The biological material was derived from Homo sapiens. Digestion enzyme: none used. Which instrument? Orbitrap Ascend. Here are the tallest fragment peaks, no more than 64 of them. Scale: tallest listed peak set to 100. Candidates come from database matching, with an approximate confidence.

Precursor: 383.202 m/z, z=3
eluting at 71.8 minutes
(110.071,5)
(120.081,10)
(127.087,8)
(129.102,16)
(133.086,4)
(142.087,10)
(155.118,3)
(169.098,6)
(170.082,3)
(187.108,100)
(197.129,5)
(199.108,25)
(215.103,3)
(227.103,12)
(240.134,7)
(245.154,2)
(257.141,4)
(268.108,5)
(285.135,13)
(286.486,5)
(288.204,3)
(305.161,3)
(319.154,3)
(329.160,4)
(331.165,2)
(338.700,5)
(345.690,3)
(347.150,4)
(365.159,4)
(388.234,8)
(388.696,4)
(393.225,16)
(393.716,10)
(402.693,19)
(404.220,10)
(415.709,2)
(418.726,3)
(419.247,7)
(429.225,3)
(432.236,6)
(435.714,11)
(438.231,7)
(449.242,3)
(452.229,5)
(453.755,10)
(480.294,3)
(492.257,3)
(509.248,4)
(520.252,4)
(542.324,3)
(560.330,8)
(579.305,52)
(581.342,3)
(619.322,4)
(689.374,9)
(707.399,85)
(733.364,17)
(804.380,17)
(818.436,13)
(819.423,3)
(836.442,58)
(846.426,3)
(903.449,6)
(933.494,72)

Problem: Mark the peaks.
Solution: 120.08 [Imm-F] | 187.11 [a(2)] | 197.13 [int VP] | 199.11 [int PE-CO] | 215.10 [b(2)] | 227.10 [int PE] | 305.16 [y(2)-NH3] | 345.69 [y(5)-NH3++] | 393.23 [y(3)] | 418.73 [y(6)++] | 542.32 [int KWAR] | 579.31 [y(4)] | 707.40 [y(5)] | 818.44 [y(6)-H2O] | 819.42 [y(6)-NH3] | 836.44 [y(6)] | 933.49 [y(7)]

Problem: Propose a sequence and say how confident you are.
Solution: DVPEKWARF
P(correct): 0.99